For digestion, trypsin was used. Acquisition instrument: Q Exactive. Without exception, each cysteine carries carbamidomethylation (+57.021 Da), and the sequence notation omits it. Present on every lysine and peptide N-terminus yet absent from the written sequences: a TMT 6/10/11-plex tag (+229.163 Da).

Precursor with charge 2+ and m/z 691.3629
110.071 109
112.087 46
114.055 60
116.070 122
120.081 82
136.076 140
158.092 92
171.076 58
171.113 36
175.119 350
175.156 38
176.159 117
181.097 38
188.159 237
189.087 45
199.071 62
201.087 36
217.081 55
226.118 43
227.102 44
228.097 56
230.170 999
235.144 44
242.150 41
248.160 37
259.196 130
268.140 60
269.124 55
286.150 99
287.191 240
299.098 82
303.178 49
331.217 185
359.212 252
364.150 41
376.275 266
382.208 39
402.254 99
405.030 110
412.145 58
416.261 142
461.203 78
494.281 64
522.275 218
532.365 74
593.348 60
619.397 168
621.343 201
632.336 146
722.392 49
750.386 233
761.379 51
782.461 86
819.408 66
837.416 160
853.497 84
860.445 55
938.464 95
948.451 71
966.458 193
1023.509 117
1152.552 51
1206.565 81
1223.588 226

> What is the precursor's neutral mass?
1380.711 Da, i.e. (m/z − 1.00728) × 2.

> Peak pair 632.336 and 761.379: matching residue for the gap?
The interval measures 129.043 and matches glutamate (E), residue mass 129.043.

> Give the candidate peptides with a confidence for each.
EYVESQ[Deamidated]LQR
Conf.: 99%

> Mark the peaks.
112.087,immonium R-NH3
136.076,immonium Y
158.092,y1-NH3
175.119,y1
230.170,whole tag
286.150,y2-NH3
303.178,y2
331.217,a1
359.212,b1
416.261,y3
494.281,a2
522.275,b2
593.348,a3
621.343,b3
632.336,y5
722.392,a4
750.386,b4
761.379,y6
819.408,b5-H2O
837.416,b5
860.445,y7
938.464,a6
948.451,b6-H2O
966.458,b6
1023.509,y8

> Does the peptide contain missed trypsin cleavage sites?
No.